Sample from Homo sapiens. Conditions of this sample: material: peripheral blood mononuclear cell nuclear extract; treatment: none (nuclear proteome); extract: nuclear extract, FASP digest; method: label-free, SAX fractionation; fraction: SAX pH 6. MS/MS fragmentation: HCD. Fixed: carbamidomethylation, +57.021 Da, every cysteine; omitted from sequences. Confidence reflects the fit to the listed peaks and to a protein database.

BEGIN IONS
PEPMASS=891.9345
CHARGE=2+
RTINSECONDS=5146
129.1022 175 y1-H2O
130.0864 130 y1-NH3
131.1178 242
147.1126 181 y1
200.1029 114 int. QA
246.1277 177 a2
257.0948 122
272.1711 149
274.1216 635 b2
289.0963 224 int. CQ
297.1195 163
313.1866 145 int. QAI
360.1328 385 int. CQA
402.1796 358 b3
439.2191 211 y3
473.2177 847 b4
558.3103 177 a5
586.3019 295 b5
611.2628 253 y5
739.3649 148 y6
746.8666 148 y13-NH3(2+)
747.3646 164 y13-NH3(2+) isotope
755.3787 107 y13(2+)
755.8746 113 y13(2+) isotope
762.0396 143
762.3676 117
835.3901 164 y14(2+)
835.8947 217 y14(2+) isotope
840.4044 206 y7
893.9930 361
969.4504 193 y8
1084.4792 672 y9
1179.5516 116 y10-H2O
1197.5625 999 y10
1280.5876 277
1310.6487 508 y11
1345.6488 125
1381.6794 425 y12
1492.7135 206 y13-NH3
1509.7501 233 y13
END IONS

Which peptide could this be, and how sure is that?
{"LCQAILDETKGDYEK": "99%"}

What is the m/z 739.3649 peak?
Identity of m/z 739.3649: y6 - the last 6 residues (KGDYEK), charge 1+.

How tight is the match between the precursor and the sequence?
Expected m/z 891.9326; deviation +2.2 ppm.

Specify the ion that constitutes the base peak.
The annotation at m/z 1197.5625 is y10, which stands for the last 10 residues (LDETKGDYEK), charge 1+.

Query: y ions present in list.
y1, y3, y5, y6, y7, y8, y9, y10, y11, y12, y13 and y14.